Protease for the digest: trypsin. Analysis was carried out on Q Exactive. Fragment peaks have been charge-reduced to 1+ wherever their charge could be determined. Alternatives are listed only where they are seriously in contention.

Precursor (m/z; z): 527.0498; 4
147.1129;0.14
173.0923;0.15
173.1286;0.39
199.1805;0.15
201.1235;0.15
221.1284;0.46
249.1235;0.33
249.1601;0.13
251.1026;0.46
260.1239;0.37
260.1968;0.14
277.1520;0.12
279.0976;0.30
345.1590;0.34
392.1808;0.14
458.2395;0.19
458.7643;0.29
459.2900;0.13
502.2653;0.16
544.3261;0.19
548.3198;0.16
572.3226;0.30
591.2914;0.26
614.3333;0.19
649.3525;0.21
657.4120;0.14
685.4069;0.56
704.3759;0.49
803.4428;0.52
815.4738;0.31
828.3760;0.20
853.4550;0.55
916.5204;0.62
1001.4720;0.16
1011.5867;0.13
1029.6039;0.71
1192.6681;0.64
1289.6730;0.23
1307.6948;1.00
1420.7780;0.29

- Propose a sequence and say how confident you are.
  VKC(+57.02)LALLDYLTNNKAQLK
Match confidence: near certain

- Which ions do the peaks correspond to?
  1307.69  y(11)
1029.60  y(9)
1192.67  y(10)
916.52  y(8)
685.41  b(6)
251.10  internal DY-CO
345.16  internal C(+57.02)LA
815.47  y(7)
572.32  b(5)
279.10  internal DY
458.76  y(8)(2+)
1420.78  y(12)
1289.67  y(11)-H2O
544.33  a(5)
458.24  internal C(+57.02)LAL
260.20  y(2)
657.41  a(6)
147.11  y(1)
392.18  internal LDY
1011.59  y(9)-H2O
249.16  internal YL-CO
459.29  y(4)
277.15  internal YL